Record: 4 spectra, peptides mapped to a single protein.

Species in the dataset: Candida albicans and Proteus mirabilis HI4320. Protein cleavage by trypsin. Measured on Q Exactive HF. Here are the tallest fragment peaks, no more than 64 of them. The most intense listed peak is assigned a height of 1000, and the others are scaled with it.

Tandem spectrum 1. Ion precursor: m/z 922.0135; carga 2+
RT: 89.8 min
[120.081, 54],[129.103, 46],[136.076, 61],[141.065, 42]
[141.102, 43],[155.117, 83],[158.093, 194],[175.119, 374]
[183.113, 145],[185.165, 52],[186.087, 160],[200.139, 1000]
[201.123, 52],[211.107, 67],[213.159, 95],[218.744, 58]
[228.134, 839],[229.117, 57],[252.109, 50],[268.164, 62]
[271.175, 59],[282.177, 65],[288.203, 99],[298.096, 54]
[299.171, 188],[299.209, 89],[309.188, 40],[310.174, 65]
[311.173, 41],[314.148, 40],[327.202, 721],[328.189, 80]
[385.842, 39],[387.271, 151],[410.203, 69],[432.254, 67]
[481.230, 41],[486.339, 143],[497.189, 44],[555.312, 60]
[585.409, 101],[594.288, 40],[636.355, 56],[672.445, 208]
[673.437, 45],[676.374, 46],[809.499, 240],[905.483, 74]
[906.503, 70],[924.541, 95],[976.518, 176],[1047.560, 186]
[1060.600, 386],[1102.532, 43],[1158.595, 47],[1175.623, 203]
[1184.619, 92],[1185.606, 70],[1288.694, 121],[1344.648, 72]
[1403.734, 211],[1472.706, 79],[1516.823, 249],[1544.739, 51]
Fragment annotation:
y1-17: 158.093
y1: 175.119
int(LV-28): 185.165
a2: 200.139
int(LD-28): 201.123
b2-17: 211.107
int(LV): 213.159
b2: 228.134
int(LD): 229.117
int(HN): 252.109
y2-17: 271.175
y2: 288.203
a3: 299.209
b3-18: 309.188
b3-17: 310.174
b3: 327.202
int(VLD): 328.189
y3: 387.271
y4: 486.339
b5: 555.312
y5: 585.409
y6: 672.445
y7: 809.499
y9: 1060.600
y10-17: 1158.595
y10: 1175.623
y12: 1403.734
y13: 1516.823
Leading candidate: NLVLDIDHNHSVVVIR (confidence 99%)
Probably co-isolated: NALAGAC(+57.02)HAATQMLGISR, charge 2, m/z 921.46; its peaks: b2 186.087, b3 299.171, y4 432.254, y8 905.483, y9 976.518, y10 1047.560, y11 1184.619, y12 1344.648, y14 1472.706

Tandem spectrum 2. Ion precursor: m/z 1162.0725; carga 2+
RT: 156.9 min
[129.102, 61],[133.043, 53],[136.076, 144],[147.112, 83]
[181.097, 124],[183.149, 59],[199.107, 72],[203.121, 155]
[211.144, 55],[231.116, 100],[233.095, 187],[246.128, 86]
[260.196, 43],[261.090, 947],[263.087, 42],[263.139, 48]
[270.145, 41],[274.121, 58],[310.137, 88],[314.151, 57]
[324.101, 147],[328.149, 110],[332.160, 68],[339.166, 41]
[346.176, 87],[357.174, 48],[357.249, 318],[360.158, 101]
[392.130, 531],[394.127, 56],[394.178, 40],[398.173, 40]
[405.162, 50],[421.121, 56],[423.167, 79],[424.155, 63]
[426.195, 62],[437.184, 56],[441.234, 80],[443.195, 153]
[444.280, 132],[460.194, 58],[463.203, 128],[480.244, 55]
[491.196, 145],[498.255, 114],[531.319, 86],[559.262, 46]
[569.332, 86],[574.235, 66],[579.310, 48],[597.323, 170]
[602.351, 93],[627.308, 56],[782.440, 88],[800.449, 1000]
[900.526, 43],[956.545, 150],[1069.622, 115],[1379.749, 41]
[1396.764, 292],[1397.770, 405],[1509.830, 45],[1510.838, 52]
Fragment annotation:
y1-18: 129.102
Imm-C(cam): 133.043
Imm-Y: 136.076
y1: 147.112
int(PT-18): 181.097
int(LP-28): 183.149
int(PT): 199.107
int(MV-28): 203.121
int(LP): 211.144
int(MV): 231.116
a2: 233.095
int(C(+57.02)L-28): 246.128
y2: 260.196
b2: 261.090
int(VY): 263.139
int(PTA): 270.145
int(C(+57.02)L): 274.121
int(PTE-18): 310.137
int(YC(+57.02)): 324.101
int(PTE): 328.149
int(PTAS): 357.174
y3: 357.249
int(EMV): 360.158
b3: 392.130
int(MVY): 394.178
int(VYC(+57.02)): 423.167
int(YC(+57.02)L): 437.184
int(LPTE): 441.234
y4: 444.280
a4: 463.203
b4: 491.196
int(PTELG): 498.255
int(PTELGV): 597.323
y6: 602.351
y8-18: 782.440
y8: 800.449
y10: 956.545
y11: 1069.622
y14-17: 1379.749
y14: 1396.764
y14 isotope: 1397.770
Leading candidate: MEMVYC(+57.02)LPTELGVPTASSPLK (confidence 99%)

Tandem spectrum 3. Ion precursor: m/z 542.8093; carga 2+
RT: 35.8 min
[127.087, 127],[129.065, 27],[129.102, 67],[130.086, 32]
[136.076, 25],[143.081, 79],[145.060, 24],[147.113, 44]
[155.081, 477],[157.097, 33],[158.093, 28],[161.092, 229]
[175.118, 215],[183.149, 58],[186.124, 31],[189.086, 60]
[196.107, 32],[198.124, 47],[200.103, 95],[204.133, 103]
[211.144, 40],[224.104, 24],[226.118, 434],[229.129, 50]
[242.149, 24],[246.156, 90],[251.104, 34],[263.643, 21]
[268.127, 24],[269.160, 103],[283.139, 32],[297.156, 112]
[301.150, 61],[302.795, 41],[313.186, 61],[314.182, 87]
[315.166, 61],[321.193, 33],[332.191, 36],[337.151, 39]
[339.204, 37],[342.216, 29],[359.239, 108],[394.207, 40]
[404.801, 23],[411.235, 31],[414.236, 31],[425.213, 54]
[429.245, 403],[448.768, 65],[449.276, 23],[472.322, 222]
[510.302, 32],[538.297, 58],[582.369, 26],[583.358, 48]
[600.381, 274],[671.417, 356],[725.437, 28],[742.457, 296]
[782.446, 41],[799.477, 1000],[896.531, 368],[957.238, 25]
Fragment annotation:
int(PG-28): 127.087
int(GA): 129.065
int(AA): 143.081
int(PG): 155.081
y1-17: 158.093
a2: 161.092
y1: 175.118
b2: 189.086
int(AQ): 200.103
int(PGA): 226.118
y2-17: 229.129
int(QL): 242.149
y2: 246.156
b3-18: 268.127
int(PGAA): 297.156
int(AQL): 313.186
y3-17: 342.216
y3: 359.239
int(PGAAQ): 425.213
y9^2: 448.768
y4: 472.322
int(PGAAQL): 538.297
y5-17: 583.358
y5: 600.381
y6: 671.417
y7: 742.457
y8-17: 782.446
y8: 799.477
y9: 896.531
Leading candidate: TSPGAAQLIAR (confidence 99%)

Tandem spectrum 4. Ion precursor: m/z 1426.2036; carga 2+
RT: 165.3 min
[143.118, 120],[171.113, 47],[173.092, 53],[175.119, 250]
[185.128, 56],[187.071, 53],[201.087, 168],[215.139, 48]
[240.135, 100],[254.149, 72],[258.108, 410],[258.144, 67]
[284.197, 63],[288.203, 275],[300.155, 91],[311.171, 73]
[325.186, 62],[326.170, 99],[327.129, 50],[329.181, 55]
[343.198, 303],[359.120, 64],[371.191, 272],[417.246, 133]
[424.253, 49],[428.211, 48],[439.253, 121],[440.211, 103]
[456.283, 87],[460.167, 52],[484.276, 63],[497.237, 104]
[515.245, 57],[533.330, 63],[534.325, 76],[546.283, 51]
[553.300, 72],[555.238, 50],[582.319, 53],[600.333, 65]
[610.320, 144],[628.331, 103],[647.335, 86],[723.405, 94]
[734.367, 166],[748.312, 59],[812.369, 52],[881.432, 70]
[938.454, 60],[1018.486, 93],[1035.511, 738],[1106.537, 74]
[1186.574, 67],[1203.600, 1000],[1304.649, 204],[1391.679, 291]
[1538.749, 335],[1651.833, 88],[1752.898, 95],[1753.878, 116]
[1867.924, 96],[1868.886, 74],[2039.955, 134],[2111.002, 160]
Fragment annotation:
int(GI-28): 143.118
int(GI): 171.113
a2: 173.092
y1: 175.119
int(IA): 185.128
int(EG): 187.071
b2: 201.087
int(TI): 215.139
int(LGS-18): 240.135
b3: 258.108
int(LGS): 258.144
int(GIL): 284.197
y2: 288.203
int(EGI): 300.155
int(GSIA): 329.181
a4: 343.198
int(AGDD): 359.120
b4: 371.191
y3: 417.246
a5: 456.283
b5: 484.276
y4: 546.283
a7: 600.333
b7-18: 610.320
b7: 628.331
y5: 647.335
b8-18: 723.405
y6: 734.367
y7: 881.432
y8: 938.454
y9-17: 1018.486
y9: 1035.511
y10: 1106.537
y11-17: 1186.574
y11: 1203.600
y12: 1304.649
y13: 1391.679
y14: 1538.749
y15: 1651.833
y17: 1867.924
y19: 2039.955
y20: 2111.002
Leading candidate: AEGILGSIAGDDTIFSTPAPGFSTEELR (confidence 99%)

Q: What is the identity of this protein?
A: Arginine repressor (argR, B4F2A0, Proteus mirabilis).

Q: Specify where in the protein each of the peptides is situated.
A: MEMVYCLPTELGVPTASSPLK (63-83), NLVLDIDHNHSVVVIR (84-99), TSPGAAQLIAR (100-110), AEGILGSIAGDDTIFSTPAPGFSTEELR (118-145).

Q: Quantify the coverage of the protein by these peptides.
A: covered=76; length=156 residues; coverage=49%